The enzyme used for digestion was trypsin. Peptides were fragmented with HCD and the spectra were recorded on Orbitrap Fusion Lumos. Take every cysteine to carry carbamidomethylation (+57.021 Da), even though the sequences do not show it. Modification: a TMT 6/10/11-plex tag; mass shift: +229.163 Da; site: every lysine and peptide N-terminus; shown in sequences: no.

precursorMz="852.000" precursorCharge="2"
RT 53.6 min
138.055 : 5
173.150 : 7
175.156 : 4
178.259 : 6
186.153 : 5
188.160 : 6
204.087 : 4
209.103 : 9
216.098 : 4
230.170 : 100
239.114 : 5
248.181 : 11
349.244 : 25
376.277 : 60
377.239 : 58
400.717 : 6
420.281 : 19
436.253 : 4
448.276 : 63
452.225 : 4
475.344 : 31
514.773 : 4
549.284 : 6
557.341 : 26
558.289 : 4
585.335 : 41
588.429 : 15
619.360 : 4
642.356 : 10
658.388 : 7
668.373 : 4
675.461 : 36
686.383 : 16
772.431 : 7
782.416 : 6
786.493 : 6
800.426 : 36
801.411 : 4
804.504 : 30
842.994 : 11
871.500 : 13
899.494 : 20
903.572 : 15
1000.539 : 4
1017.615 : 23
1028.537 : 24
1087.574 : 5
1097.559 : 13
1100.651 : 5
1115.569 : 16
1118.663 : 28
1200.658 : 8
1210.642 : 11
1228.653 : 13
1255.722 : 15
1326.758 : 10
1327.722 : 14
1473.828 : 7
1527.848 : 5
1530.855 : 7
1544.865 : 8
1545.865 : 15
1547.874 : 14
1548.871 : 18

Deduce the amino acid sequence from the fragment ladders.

The precursor is at m/z 852.000, its charge is 2+, and its neutral mass is 1701.985 Da.

y series, C-terminal end first, starting from the mass of water plus a proton (19.018):
y1 376.277: +357.259 = K(+229.16)
y2 475.344: +99.067 = V
y3 588.429: +113.085 = L/I
y4 675.461: +87.032 = S
y5 804.504: +129.043 = E
y6 903.572: +99.068 = V
y7 1017.615: +114.043 = N
y8 1118.663: +101.048 = T
y9 1255.722: +137.059 = H
y10 1326.758: +71.036 = A
MH+ minus the last y ion: 376.23 = F with the terminal +229.16

Take a proton (1.007) as the start and read the b series from the N-terminus:
b1 377.239: +376.232 = F with the terminal +229.16
b2 448.276: +71.037 = A
b3 585.335: +137.059 = H
b4 686.383: +101.048 = T
b5 800.426: +114.043 = N
b6 899.494: +99.068 = V
b7 1028.537: +129.043 = E
b8 1115.569: +87.032 = S
b9 1228.653: +113.084 = L/I
b10 1327.722: +99.069 = V
Remainder from the last b ion to MH+ minus water: 357.26 = K(+229.16)

So the match is FAHTNVESLVK, and its mass works out to 1701.982 Da. The steps do not tell L from I, so the letters chosen there are not shown by the ladders.

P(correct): 0.99
Ions assigned:
m/z 230.17: cleaved tag
m/z 448.28: b(2)
m/z 376.28: y(1)
m/z 377.24: b(1)
m/z 585.34: b(3)
m/z 800.43: b(5)
m/z 675.46: y(4)
m/z 475.34: y(2)
m/z 804.50: y(5)
m/z 1118.66: y(8)
m/z 557.34: a(3)
m/z 349.24: a(1)
m/z 1028.54: b(7)
m/z 1017.62: y(7)
m/z 899.49: b(6)
m/z 420.28: a(2)
m/z 686.38: b(4)
m/z 1115.57: b(8)
m/z 588.43: y(3)
m/z 1255.72: y(9)
m/z 903.57: y(6)
m/z 1327.72: b(10)
m/z 1097.56: b(8)-H2O
m/z 1228.65: b(9)
m/z 871.50: a(6)
m/z 1210.64: b(9)-H2O
m/z 842.99: p-H2O^2+
m/z 1326.76: y(10)
m/z 209.10: int AH
m/z 1200.66: a(9)
m/z 658.39: a(4)
m/z 772.43: a(5)
m/z 782.42: b(5)-H2O
m/z 786.49: y(5)-H2O
m/z 400.72: b(5)^2+
m/z 549.28: b(8)-H2O^2+
m/z 239.11: int HT
m/z 1100.65: y(8)-H2O
m/z 1087.57: a(8)
m/z 668.37: b(4)-H2O
m/z 619.36: y(9)-H2O^2+
m/z 558.29: b(8)^2+
m/z 514.77: b(7)^2+
m/z 216.10: int TN
m/z 452.23: int HTNV
m/z 1000.54: a(7)